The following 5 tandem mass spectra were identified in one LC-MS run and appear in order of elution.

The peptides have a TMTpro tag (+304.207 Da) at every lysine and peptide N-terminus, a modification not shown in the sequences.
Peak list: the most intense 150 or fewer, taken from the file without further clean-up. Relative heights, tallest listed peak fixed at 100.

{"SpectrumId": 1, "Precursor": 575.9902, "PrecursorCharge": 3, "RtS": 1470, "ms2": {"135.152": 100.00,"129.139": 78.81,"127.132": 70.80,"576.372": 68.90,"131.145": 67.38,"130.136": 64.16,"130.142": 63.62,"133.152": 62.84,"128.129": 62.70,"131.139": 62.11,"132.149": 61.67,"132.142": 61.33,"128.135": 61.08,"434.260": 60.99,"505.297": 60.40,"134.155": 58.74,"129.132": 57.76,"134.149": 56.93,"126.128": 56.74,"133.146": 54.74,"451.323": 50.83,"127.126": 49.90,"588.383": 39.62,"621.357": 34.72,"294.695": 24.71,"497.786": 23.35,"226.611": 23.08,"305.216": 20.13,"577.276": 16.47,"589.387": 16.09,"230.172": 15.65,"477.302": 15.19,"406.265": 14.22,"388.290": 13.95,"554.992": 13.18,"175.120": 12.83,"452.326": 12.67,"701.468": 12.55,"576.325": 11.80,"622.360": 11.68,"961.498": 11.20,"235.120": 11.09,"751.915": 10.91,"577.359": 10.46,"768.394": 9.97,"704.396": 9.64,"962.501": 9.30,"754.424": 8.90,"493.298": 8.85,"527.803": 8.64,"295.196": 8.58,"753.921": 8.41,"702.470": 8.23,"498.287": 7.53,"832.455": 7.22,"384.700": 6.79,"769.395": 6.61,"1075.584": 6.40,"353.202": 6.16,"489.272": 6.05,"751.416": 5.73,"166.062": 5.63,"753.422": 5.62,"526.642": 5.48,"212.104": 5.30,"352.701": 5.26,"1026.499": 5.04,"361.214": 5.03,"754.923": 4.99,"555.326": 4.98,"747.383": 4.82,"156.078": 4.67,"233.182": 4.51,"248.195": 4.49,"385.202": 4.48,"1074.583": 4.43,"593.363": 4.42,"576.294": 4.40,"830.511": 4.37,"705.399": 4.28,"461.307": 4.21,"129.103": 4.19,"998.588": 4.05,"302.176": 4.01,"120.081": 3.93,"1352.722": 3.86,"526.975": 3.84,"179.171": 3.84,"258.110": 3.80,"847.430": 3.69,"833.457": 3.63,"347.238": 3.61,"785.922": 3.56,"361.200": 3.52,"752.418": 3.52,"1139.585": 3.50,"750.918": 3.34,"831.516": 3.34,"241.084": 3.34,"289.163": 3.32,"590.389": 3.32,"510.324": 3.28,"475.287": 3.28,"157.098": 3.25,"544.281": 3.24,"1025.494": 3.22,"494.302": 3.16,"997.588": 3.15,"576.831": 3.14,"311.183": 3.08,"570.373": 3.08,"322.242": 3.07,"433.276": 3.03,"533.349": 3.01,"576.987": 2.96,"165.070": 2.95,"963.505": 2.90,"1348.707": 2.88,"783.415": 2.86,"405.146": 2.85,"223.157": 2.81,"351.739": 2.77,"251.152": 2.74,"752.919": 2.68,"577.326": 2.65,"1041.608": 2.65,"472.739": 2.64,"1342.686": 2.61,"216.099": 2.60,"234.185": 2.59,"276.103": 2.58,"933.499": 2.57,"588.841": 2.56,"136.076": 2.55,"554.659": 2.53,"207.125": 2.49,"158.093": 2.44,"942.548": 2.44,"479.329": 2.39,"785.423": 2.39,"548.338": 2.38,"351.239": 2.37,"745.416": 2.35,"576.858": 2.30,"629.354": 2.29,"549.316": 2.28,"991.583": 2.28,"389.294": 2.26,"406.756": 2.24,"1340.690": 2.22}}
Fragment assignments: y1 = 451.323, y2 = 588.383, y2^2 = 294.695, y3 = 701.468, y3^2 = 351.239, y4 = 830.511, b1 = 406.265, b2 = 493.298, b3 = 621.357, b4 = 768.394, b6 = 1025.494, y2-18 = 570.373, y4-18^2 = 406.756, y6-64 = 1041.608, b2-18 = 475.287, b4-64 = 704.396, b5-64 = 832.455, b6-64 = 961.498, b7-64 = 1074.583, a3 = 593.363, p-64^3 = 554.659, int M[Oxidation]QE = 405.146, cleaved tag = 305.216, tag reporter = 126.128, tag reporter = 127.126, tag reporter = 127.132, tag reporter = 128.129, tag reporter = 128.135, tag reporter = 129.132, tag reporter = 129.139, tag reporter = 130.136, tag reporter = 130.142, tag reporter = 131.139, tag reporter = 131.145, tag reporter = 132.142, tag reporter = 132.149, tag reporter = 133.146, tag reporter = 133.152, tag reporter = 134.149, tag reporter = 134.155, tag reporter = 135.152, y2^2+i = 295.196, y1+i = 452.326, b2+i = 494.302, y2+i = 589.387, y2+2i = 590.389, b3+i = 622.360, y3+i = 702.470, b4-64+i = 705.399, b4+i = 769.395, y4+i = 831.516, b5-64+i = 833.457, b6-64+i = 962.501, b6-64+2i = 963.505
Rank 1: TSQM[Oxidation]QELHK (very high, 99%)

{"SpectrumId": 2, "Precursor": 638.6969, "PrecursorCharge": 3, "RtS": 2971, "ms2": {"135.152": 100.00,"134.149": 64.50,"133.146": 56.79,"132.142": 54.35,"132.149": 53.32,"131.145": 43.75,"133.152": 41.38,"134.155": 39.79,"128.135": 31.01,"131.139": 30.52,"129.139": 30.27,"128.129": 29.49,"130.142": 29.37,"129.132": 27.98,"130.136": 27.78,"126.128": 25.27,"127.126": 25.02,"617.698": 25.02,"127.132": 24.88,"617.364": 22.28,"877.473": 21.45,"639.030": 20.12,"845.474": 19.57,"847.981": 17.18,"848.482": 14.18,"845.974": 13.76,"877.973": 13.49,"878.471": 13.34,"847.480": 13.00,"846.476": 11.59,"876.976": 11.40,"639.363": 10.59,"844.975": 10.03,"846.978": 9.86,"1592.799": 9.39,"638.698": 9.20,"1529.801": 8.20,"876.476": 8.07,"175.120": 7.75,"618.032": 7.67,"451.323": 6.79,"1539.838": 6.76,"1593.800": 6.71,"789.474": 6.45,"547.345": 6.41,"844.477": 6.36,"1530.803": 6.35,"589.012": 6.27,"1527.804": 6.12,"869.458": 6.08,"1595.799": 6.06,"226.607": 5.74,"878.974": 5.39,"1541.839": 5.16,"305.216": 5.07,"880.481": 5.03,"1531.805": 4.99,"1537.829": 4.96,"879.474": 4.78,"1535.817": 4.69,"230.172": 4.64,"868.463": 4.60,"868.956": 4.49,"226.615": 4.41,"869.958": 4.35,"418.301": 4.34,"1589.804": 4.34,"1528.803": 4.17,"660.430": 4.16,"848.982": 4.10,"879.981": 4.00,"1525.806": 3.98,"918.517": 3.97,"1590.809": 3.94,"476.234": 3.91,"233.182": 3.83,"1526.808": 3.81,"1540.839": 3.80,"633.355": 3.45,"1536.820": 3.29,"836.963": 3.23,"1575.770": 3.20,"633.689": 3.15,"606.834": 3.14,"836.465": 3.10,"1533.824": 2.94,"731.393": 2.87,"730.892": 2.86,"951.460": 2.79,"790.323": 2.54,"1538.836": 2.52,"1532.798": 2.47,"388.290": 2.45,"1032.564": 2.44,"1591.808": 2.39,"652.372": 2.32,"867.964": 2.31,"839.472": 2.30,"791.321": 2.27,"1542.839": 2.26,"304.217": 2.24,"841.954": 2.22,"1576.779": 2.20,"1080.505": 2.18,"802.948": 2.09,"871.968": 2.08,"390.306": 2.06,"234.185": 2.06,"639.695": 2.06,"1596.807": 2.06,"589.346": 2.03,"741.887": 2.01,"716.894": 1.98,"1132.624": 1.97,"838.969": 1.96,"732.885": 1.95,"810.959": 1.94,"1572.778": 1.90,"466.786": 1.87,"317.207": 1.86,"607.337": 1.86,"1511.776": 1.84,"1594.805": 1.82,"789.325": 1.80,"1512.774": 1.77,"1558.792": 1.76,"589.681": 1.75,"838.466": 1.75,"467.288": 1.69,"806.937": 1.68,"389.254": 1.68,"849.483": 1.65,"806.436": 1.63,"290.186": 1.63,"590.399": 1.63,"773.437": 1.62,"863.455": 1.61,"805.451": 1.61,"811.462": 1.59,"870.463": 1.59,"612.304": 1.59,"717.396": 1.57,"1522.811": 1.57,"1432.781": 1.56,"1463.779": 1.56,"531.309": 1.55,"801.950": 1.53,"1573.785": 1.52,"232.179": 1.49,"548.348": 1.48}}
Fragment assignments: y1 = 175.120, y2^2 = 304.217, b1 = 418.301, b2 = 547.345, b3 = 660.430, b4 = 789.474, b5 = 918.517, b6 = 1032.564, y2-17 = 590.399, y9-64 = 1432.781, a1 = 390.306, p-64^3 = 617.364, p^3 = 638.698, cleaved tag = 305.216, tag reporter = 126.128, tag reporter = 127.126, tag reporter = 127.132, tag reporter = 128.129, tag reporter = 128.135, tag reporter = 129.132, tag reporter = 129.139, tag reporter = 130.136, tag reporter = 130.142, tag reporter = 131.139, tag reporter = 131.145, tag reporter = 132.142, tag reporter = 132.149, tag reporter = 133.146, tag reporter = 133.152, tag reporter = 134.149, tag reporter = 134.155, tag reporter = 135.152, b2+i = 548.348, p-64^3+i = 617.698, p-64^3+2i = 618.032, p^3+i = 639.030, p^3+2i = 639.363, p^3+3i = 639.695
Rank 1: LELEENQM[Oxidation]KR (high, 90%)

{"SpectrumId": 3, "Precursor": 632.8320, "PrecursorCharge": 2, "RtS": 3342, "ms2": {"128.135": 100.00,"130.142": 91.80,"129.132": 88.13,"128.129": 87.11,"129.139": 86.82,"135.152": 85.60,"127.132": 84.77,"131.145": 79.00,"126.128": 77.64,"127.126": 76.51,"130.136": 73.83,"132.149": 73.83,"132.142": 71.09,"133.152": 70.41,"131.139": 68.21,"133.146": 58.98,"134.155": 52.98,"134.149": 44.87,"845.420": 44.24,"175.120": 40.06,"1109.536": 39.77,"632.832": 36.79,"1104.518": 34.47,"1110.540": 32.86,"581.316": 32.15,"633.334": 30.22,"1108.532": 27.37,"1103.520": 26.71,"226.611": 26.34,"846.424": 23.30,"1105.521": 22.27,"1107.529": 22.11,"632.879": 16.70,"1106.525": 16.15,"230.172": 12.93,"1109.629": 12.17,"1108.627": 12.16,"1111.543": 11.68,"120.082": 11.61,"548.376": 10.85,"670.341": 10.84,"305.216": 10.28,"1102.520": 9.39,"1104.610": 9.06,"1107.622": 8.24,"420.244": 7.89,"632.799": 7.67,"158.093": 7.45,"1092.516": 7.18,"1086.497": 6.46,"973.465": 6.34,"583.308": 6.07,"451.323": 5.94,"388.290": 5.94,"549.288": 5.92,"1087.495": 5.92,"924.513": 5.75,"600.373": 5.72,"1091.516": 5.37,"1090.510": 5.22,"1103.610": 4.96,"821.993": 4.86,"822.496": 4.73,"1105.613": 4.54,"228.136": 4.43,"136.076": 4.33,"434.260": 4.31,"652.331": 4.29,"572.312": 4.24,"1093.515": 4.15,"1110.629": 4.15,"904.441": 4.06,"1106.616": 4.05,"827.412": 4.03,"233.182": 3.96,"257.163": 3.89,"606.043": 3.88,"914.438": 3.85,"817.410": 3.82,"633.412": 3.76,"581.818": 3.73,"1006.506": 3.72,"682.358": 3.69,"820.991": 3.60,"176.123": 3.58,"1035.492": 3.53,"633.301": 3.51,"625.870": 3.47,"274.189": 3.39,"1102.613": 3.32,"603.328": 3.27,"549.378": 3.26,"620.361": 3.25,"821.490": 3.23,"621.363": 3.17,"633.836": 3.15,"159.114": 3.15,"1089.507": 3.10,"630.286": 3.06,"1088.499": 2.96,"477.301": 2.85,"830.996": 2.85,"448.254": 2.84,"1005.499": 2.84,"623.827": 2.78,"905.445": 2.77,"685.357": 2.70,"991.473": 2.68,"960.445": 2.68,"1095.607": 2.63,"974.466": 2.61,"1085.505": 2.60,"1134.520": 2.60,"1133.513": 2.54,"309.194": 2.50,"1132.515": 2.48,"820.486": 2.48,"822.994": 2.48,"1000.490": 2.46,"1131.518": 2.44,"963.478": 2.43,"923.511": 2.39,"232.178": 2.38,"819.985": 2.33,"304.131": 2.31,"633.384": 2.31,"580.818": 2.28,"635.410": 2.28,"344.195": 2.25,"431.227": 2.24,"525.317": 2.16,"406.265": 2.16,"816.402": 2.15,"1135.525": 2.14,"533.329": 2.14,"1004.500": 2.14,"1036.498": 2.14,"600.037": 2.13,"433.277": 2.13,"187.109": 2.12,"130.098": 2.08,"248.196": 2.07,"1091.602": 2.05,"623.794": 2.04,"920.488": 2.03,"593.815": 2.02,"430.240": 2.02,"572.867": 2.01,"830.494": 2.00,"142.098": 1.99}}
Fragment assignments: y1 = 175.120, y2 = 274.189, y4 = 448.254, y6 = 682.358, y7 = 845.420, b1 = 420.244, b2 = 583.308, b3 = 670.341, b4 = 817.410, b5 = 904.441, b6 = 991.473, y1-17 = 158.093, y2-17 = 257.163, y3-17 = 344.195, y4-18 = 430.240, y4-17 = 431.227, y7-18 = 827.412, b3-18 = 652.331, b6-18 = 973.465, a6 = 963.478, p-18^2 = 623.827, p^2 = 632.832, immonium F = 120.082, immonium Y = 136.076, cleaved tag = 305.216, tag reporter = 126.128, tag reporter = 127.126, tag reporter = 127.132, tag reporter = 128.129, tag reporter = 128.135, tag reporter = 129.132, tag reporter = 129.139, tag reporter = 130.136, tag reporter = 130.142, tag reporter = 131.139, tag reporter = 131.145, tag reporter = 132.142, tag reporter = 132.149, tag reporter = 133.146, tag reporter = 133.152, tag reporter = 134.149, tag reporter = 134.155, tag reporter = 135.152, y1+i = 176.123, p^2+i = 633.334, p^2+2i = 633.836, y7+i = 846.424, b5+i = 905.445, b6-18+i = 974.466
Rank 1: DYSFSSVR (very high, 99%)

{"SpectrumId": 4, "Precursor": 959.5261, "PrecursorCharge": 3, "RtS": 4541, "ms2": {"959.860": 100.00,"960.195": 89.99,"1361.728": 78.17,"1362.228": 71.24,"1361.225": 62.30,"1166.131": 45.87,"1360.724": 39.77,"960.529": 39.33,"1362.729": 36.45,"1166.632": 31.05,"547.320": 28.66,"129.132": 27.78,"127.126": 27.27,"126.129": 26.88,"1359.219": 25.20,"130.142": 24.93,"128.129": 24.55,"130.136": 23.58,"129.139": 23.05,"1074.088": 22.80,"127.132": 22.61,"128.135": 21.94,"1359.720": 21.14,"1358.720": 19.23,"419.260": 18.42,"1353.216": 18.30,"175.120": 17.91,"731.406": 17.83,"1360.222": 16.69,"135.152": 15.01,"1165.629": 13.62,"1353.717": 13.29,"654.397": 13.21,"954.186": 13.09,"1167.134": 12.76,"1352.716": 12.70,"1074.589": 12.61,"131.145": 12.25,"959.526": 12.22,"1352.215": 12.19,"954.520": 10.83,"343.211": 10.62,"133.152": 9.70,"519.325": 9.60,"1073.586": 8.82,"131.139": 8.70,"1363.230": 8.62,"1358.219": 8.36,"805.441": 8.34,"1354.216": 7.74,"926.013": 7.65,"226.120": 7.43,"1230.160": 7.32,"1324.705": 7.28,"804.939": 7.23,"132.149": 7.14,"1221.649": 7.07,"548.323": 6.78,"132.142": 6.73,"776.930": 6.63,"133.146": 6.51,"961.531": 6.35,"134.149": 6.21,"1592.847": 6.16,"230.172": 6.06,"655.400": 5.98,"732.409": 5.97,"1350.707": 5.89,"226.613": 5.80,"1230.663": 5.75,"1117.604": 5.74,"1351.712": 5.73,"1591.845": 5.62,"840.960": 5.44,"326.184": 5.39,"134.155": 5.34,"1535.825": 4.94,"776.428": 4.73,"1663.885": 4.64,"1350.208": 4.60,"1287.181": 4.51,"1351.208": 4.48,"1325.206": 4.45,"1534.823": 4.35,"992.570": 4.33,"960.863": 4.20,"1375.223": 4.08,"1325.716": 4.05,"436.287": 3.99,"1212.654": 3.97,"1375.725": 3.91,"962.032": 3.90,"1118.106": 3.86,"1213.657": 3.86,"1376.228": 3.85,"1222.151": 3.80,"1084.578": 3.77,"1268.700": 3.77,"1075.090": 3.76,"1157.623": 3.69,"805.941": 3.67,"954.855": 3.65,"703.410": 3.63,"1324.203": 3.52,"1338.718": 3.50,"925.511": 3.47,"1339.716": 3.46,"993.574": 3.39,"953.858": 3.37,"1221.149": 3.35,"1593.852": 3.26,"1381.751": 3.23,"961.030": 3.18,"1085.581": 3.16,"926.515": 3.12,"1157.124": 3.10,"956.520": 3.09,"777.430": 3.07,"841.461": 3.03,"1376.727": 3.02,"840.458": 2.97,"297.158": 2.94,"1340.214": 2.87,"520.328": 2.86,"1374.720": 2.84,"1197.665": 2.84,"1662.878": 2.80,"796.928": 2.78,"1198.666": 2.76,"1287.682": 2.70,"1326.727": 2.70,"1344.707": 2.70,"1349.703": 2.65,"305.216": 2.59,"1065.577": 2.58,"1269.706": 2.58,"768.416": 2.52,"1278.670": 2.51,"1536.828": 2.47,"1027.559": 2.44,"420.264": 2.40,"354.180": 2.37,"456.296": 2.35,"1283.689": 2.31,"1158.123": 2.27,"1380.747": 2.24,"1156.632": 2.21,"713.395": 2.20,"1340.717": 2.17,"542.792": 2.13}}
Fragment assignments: y1 = 175.120, y3 = 343.211, y4 = 456.296, y6 = 654.397, y16^2 = 776.428, y17^2 = 804.939, y18^2 = 840.458, y20^2 = 925.511, y23^2 = 1073.586, y25^2 = 1165.629, b1 = 419.260, b2 = 547.320, b4 = 731.406, b6 = 956.520, b7 = 1027.559, b8 = 1084.578, b9 = 1197.665, b10 = 1268.700, y3-17 = 326.184, y10-17 = 992.570, y12-17 = 1212.654, y13-17 = 1283.689, y14-17 = 1380.747, y16-17 = 1534.823, y17-17 = 1591.845, y18-17 = 1662.878, y25-18^2 = 1156.632, y26-17^2 = 1221.149, b4-18 = 713.395, a2 = 519.325, a4 = 703.410, p-17^3 = 953.858, p^3 = 959.526, int QP = 226.120, int PQA = 297.158, int PQAG = 354.180, cleaved tag = 305.216, tag reporter = 126.129, tag reporter = 127.126, tag reporter = 127.132, tag reporter = 128.129, tag reporter = 128.135, tag reporter = 129.132, tag reporter = 129.139, tag reporter = 130.136, tag reporter = 130.142, tag reporter = 131.139, tag reporter = 131.145, tag reporter = 132.142, tag reporter = 132.149, tag reporter = 133.146, tag reporter = 133.152, tag reporter = 134.149, tag reporter = 134.155, tag reporter = 135.152, b1+i = 420.264, a2+i = 520.328, b2+i = 548.323, y6+i = 655.400, b4+i = 732.409, y16^2+i = 776.930, y16^2+2i = 777.430, y17^2+i = 805.441, y17^2+2i = 805.941, y18^2+i = 840.960, y18^2+2i = 841.461, y20^2+i = 926.013, y20^2+2i = 926.515, y10-17+i = 993.574, b8+i = 1085.581, y25-18^2+i = 1157.124, y25-18^2+2i = 1157.623, y25-18^2+3i = 1158.123, b9+i = 1198.666, y12-17+i = 1213.657, y26-17^2+i = 1221.649, y26-17^2+2i = 1222.151, b10+i = 1269.706, y14-17+i = 1381.751, y16-17+i = 1535.825, y16-17+2i = 1536.828, y17-17+i = 1592.847, y17-17+2i = 1593.852, y18-17+i = 1663.885
Rank 1: NQPSPQAGLAGPGPAGYGAARPTIPAR (very high, 99%)

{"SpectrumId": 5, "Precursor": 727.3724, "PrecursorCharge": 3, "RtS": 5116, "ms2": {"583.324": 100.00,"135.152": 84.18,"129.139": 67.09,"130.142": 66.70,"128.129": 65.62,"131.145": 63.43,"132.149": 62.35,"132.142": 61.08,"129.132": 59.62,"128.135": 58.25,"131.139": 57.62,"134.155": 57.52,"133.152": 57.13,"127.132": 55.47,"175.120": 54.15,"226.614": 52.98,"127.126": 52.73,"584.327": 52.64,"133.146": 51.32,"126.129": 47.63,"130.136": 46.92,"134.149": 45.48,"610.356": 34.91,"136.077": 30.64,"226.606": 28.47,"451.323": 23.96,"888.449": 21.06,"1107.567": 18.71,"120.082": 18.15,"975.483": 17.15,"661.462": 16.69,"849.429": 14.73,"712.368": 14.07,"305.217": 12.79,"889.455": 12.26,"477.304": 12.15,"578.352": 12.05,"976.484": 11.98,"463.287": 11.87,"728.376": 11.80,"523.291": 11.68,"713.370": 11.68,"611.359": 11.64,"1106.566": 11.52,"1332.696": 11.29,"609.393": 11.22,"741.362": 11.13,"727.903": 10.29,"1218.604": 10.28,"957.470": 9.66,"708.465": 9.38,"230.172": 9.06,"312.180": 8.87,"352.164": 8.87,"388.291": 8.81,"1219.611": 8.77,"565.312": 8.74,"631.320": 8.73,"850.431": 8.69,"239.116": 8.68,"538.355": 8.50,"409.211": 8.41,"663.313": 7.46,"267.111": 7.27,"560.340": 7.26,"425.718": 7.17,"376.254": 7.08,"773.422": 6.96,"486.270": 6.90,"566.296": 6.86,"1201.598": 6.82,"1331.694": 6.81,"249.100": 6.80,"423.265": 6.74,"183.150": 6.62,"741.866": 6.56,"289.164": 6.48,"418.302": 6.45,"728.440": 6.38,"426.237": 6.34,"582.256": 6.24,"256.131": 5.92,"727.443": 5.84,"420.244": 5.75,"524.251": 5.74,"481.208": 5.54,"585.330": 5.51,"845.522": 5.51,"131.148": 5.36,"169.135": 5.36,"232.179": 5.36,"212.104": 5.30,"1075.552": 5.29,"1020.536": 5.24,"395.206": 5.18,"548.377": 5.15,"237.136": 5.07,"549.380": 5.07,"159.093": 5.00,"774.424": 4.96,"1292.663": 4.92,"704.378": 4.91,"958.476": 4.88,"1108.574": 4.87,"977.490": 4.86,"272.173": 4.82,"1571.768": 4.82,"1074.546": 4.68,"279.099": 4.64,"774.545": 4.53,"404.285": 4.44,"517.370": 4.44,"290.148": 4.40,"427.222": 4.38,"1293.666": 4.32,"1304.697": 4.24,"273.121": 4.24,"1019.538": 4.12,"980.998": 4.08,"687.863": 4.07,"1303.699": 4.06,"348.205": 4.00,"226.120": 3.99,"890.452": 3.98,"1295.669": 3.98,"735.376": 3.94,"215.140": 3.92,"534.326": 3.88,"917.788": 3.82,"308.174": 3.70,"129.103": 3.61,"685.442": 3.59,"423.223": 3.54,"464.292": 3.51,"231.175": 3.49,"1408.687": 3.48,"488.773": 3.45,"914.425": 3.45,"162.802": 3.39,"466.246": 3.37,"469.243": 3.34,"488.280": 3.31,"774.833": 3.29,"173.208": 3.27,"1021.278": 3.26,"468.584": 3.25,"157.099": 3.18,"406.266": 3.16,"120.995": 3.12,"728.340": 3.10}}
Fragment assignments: y1 = 175.120, y2 = 290.148, y4 = 486.270, y5 = 583.324, y6 = 712.368, y7 = 849.429, y9 = 1019.538, y10 = 1106.566, y12 = 1292.663, b1 = 376.254, b2 = 463.287, b3 = 610.356, b4 = 773.422, b5 = 888.449, b6 = 975.483, b7 = 1074.546, b9 = 1218.604, b10 = 1331.694, y2-17 = 273.121, y4-17 = 469.243, y5-18 = 565.312, y5-17 = 566.296, b6-18 = 957.470, a10 = 1303.699, int HE-28 = 239.116, int HE-18 = 249.100, int HE = 267.111, int YD = 279.099, int GLH = 308.174, int SGLH = 395.206, int PPVD = 409.211, immonium F = 120.082, immonium Y = 136.077, cleaved tag = 305.217, tag reporter = 126.129, tag reporter = 127.126, tag reporter = 127.132, tag reporter = 128.129, tag reporter = 128.135, tag reporter = 129.132, tag reporter = 129.139, tag reporter = 130.136, tag reporter = 130.142, tag reporter = 131.139, tag reporter = 131.145, tag reporter = 131.148, tag reporter = 132.142, tag reporter = 132.149, tag reporter = 133.146, tag reporter = 133.152, tag reporter = 134.149, tag reporter = 134.155, tag reporter = 135.152, b2+i = 464.292, y5+i = 584.327, y5+2i = 585.330, b3+i = 611.359, y6+i = 713.370, b4+i = 774.424, y7+i = 850.431, b5+i = 889.455, b5+2i = 890.452, b6-18+i = 958.476, b6+i = 976.484, b6+2i = 977.490, y9+i = 1020.536, b7+i = 1075.552, b9+i = 1219.611, y12+i = 1293.666, a10+i = 1304.697
Rank 1: ASFYDSVSGLHEPPVDR (very high, 99%)

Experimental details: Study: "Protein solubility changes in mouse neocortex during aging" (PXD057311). Sample source (organism): Mus musculus. Experimental condition: run type: fraction series; material: neocortex; fraction: basic pH fraction 64. The peptides result from digestion with trypsin. Setup: Orbitrap Exploris 480, HCD.